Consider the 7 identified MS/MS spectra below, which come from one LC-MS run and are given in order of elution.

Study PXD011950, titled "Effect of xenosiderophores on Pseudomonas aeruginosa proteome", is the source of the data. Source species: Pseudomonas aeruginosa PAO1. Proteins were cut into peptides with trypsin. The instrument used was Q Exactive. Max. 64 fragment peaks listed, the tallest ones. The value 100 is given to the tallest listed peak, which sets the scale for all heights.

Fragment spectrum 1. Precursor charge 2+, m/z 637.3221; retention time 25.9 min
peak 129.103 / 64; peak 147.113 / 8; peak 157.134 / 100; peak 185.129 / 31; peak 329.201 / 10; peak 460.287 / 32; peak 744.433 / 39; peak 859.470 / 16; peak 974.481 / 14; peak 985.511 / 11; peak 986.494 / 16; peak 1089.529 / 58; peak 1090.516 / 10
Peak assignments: 147.11 -> y1, 460.29 -> y4, 744.43 -> y7, 859.47 -> y8, 974.48 -> y9, 1089.53 -> y10, 185.13 -> b2, 129.10 -> y1-H2O, 157.13 -> a2
Possible sequences:
1) AIDDN(deam)GQVGQKK: almost certain
Formula: C52H88N16O21; Share of listed intensity explained: 89%

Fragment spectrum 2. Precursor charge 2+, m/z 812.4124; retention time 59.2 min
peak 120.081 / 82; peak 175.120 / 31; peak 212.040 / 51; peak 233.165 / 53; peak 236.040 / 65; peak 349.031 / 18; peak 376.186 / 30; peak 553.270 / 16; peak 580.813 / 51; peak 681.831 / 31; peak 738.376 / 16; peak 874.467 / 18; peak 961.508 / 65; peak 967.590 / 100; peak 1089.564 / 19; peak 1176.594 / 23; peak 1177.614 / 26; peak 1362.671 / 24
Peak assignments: 175.12 -> y1, 874.47 -> y7, 961.51 -> y8, 1089.56 -> y9, 1176.59 -> y10, 1362.67 -> y12, 681.83 -> y12 2+, 738.38 -> y13 2+, 376.19 -> b3, 233.17 -> a2, 120.08 -> immonium F
Possible sequences:
1) FLDASQSNTDKQLR at M+1: almost certain
Formula: C68H111N21O25; Share of listed intensity explained: 55%

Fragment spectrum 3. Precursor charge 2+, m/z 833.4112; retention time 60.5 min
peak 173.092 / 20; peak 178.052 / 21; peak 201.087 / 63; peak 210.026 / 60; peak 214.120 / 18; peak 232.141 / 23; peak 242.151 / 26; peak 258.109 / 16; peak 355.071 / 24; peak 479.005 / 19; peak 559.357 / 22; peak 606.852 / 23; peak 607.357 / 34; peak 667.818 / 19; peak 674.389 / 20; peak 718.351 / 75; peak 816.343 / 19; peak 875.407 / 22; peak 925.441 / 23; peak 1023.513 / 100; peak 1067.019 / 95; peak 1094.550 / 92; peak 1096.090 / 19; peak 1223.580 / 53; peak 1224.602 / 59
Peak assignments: 559.36 -> y5, 674.39 -> y6, 1023.51 -> y9, 1094.55 -> y10, 201.09 -> b2, 667.82 -> y12-NH3 2+, 173.09 -> a2, 242.15 -> LQ internal, 258.11 -> QE internal
Possible sequences:
1) EALQEAGYEDGKNLK at M+1: highly likely
Formula: C71H113N19O27; Share of listed intensity explained: 39%

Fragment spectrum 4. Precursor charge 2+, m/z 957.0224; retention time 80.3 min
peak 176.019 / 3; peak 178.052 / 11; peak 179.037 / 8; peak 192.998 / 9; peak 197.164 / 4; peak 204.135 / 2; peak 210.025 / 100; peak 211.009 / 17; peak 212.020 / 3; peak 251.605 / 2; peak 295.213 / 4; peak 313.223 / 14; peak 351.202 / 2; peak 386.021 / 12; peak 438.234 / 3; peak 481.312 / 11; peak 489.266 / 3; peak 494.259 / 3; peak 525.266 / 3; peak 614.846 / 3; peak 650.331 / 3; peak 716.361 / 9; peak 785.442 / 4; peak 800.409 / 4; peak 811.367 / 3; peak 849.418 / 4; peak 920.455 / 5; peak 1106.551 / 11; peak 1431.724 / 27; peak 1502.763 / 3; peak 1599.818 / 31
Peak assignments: 650.33 -> y6, 849.42 -> y8, 920.46 -> y9, 1106.55 -> y11, 1431.72 -> y14, 716.36 -> y14 2+, 1502.76 -> y15, 1599.82 -> y16, 800.41 -> y16 2+, 313.22 -> b3, 481.31 -> b5, 295.21 -> b3-H2O, 494.26 -> PAPEV internal
Possible sequences:
1) KALPAPEVSVAQAGYSAPR at M+1: highly likely
Formula: C85H138N24O26; Share of listed intensity explained: 40%

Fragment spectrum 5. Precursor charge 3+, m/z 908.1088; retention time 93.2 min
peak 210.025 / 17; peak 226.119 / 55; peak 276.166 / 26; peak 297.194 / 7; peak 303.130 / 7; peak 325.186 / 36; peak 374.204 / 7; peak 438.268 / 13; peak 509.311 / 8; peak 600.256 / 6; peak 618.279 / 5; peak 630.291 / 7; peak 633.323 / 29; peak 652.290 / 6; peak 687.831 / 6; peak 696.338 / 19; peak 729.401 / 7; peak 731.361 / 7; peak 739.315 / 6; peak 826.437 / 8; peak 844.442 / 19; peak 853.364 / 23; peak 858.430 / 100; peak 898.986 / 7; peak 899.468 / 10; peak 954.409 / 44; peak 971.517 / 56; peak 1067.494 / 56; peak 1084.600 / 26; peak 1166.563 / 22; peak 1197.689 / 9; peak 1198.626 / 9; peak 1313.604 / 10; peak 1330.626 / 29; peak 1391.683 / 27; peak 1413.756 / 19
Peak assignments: 276.17 -> y2, 652.29 -> y6, 739.32 -> y7, 853.36 -> y8, 954.41 -> y9, 1067.49 -> y10, 1166.56 -> y11, 1391.68 -> y13, 696.34 -> y13 2+, 226.12 -> b3, 325.19 -> b4, 438.27 -> b5, 509.31 -> b6, 729.40 -> b8, 1330.63 -> b14, 687.83 -> y13-NH3 2+, 1313.60 -> b14-NH3, 297.19 -> a4, 303.13 -> TNS internal
Possible sequences:
1) GPAVLAGYSEEQGAPQVITNSSSSDTR at M+1: almost certain
Formula: C113H181N33O45; Share of listed intensity explained: 54%

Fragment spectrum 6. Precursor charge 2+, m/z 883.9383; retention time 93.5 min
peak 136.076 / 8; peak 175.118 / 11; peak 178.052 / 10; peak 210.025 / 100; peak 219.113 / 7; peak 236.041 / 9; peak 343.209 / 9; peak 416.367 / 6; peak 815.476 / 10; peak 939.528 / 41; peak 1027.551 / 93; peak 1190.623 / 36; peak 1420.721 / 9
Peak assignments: 175.12 -> y1, 815.48 -> y8, 1027.55 -> y10, 1190.62 -> y11, 1420.72 -> y13, 219.11 -> b2, 136.08 -> immonium Y
Possible sequences:
1) AFQTEYPN(deam)GQASALIR: highly likely
Formula: C78H119N21O26; Share of listed intensity explained: 50%

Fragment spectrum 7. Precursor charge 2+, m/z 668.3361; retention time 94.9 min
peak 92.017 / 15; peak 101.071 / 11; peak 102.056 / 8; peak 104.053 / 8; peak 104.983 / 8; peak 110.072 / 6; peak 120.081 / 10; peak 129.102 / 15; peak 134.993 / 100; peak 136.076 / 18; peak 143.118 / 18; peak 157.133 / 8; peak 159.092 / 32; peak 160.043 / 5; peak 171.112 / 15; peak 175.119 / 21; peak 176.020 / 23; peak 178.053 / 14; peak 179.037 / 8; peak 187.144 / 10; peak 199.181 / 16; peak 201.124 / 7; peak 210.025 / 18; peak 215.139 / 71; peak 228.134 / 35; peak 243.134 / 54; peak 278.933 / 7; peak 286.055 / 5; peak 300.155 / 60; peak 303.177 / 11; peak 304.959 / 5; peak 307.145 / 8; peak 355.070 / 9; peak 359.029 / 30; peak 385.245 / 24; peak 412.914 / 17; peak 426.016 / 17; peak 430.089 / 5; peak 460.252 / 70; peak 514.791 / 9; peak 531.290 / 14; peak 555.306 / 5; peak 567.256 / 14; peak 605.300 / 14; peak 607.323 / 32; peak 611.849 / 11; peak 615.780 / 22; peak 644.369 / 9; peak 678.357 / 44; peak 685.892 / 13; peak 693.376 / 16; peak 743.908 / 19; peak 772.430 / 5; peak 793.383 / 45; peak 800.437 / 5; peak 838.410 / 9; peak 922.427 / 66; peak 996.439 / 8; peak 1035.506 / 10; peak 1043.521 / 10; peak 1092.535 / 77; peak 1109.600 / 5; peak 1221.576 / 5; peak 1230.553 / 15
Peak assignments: 175.12 -> y1, 460.25 -> y4, 607.32 -> y5, 678.36 -> y6, 793.38 -> y7, 922.43 -> y8, 1035.51 -> y9, 1092.54 -> y10, 1221.58 -> y11, 243.13 -> b2, 300.16 -> b3, 215.14 -> a2, 143.12 -> GL-CO internal, 171.11 -> GL internal, 102.06 -> immonium E, 120.08 -> immonium F
Possible sequences:
1) LEGLEDAFPTSR at M+1: almost certain
Formula: C58H91N15O21; Share of listed intensity explained: 47%